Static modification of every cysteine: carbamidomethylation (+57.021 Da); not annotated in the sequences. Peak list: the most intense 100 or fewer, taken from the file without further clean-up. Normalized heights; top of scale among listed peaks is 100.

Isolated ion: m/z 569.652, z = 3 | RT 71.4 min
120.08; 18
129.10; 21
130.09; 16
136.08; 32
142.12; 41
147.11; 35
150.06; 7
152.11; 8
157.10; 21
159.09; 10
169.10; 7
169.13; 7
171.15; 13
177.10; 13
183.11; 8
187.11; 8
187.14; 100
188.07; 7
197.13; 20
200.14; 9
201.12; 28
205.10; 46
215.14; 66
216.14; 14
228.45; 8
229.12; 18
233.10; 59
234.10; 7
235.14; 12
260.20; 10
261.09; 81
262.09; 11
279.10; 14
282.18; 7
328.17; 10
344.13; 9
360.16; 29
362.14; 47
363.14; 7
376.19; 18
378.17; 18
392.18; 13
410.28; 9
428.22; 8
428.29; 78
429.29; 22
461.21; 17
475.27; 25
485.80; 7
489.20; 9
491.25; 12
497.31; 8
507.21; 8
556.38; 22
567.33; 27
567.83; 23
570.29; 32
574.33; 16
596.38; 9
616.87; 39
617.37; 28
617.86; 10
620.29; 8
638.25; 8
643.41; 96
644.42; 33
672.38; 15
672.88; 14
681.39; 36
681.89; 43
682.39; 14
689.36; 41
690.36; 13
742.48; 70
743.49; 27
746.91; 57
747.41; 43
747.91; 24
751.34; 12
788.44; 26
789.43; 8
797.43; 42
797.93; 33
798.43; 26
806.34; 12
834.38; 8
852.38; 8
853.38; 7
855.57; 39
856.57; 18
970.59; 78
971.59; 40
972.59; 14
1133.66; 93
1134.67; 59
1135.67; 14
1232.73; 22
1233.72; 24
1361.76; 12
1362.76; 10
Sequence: ITMEVYDLVSKPAIK (0.99)
Mods: none
Molecular formula: C78H131N17O23S
Calculated mass: 1705.9324 Da
Bond coverage: 13 of 14
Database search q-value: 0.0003
Protein: CD48 antigen (Cd48, P10252)
Residues: 120-134
Measured neutral mass: 1705.934 Da
Stretches of unproven order: P12-A13
Peak assignments:
y1-H2O 129.10
y1-NH3 130.09
immonium Y 136.08
y1 147.11
PA internal 169.10
VS internal 187.11
a2 187.14
b2-H2O 197.13
EV-CO internal 201.12
TM-CO internal 205.10
b2 215.14
SK internal 216.14
EV internal 229.12
TM internal 233.10
TM internal 13C 234.10
y2 260.20
ME internal 261.09
ME internal 13C 262.09
YD internal 279.10
PAI internal 282.18
b3-H2O 328.17
TME-H2O internal 344.13
MEV internal 360.16
TME internal 362.14
TME internal 13C 363.14
VYD internal 378.17
EVY internal 392.18
y4-H2O 410.28
y4 428.29
y4 13C 429.29
TMEV internal 461.21
y9++ 485.80
VYDL internal 491.25
EVYD internal 507.21
y5 556.38
y10++ 567.33
y10++ 13C 567.83
y11++ 616.87
y11++ 13C 617.37
y6 643.41
y6 13C 644.42
y12-H2O++ 672.38
y12-H2O++ 13C 672.88
y12++ 681.39
y12++ 13C 681.89
y12++ 13C2 682.39
y7 742.48
y7 13C 743.49
y13++ 746.91
y13++ 13C 747.41
y13++ 13C2 747.91
y14++ 797.43
y14++ 13C 797.93
y14++ 13C2 798.43
b7 852.38
b7 13C 853.38
y8 855.57
y8 13C 856.57
y9 970.59
y9 13C 971.59
y9 13C2 972.59
y10 1133.66
y10 13C 1134.67
y10 13C2 1135.67
y11 1232.73
y12 1361.76
y12 13C 1362.76

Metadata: The sample originates from Rattus norvegicus. Sample details: material: decellularized polycaprolactone fiber reinforced biotube. The protease here was trypsin. Setup: Orbitrap Fusion, HCD.